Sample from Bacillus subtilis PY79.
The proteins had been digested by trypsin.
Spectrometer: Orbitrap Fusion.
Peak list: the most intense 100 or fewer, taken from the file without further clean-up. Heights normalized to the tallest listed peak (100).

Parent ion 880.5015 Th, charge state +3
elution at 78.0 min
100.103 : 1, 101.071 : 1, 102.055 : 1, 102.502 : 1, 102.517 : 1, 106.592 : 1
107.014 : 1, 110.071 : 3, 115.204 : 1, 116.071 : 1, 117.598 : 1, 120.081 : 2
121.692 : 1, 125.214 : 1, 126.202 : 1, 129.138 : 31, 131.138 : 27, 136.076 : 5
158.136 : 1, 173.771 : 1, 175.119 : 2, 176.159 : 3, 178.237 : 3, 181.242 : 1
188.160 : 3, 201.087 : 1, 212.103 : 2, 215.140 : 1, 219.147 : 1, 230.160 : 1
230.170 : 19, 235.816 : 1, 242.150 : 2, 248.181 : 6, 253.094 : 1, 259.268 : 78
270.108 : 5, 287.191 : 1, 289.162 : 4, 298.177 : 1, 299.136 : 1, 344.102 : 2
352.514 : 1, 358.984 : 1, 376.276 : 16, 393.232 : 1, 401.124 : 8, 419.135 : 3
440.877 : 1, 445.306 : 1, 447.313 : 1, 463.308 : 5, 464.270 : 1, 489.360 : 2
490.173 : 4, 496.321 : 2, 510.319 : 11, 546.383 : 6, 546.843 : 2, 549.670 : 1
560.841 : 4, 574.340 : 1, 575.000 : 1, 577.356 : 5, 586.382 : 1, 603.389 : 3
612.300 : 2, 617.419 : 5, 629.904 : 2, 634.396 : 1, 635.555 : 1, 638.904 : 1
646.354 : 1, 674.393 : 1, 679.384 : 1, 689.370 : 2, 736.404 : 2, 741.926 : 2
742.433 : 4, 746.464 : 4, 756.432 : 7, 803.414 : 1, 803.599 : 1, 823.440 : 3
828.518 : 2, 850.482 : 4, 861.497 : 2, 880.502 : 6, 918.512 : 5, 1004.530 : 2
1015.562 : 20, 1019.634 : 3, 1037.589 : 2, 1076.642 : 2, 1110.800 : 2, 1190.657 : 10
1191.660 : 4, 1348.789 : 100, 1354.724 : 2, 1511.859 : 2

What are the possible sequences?
(tmt)-GFK(tmt)VETLDYLPGDEAGIK(tmt)
Match confidence: 0.99

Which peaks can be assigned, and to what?
102.055 imm. E, 120.081 imm. F, 129.138 reporter ion, 131.138 reporter ion, 136.076 imm. Y, 201.087 EA internal, 215.140 TL internal, 230.170 cleaved tag, 242.150 AGI internal, 270.108 PGD internal, 287.191 b1, 376.276 y1, 489.360 y2, 510.319 b5 2+, 546.383 y3, 560.841 b6 2+, 617.419 y4, 646.354 y10 2+, 746.464 y5, 756.432 b9 2+, 861.497 y6, 880.502 p 3+, 918.512 y7, 1015.562 y8, 1019.634 b5, 1348.789 b8, 1511.859 b9

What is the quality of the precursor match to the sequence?
m/z calculated: 880.5015. Resulting error: 0.0 ppm.

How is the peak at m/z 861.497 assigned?
At m/z 861.497 the ion is y6, which denotes the last 6 residues (DEAGIK), charge 1+.

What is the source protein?
Peptide chain release factor 2 (prfB, P28367), residues 159 to 176.

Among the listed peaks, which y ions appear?
y1, y2, y3, y4, y5, y6, y7, y8 and y10.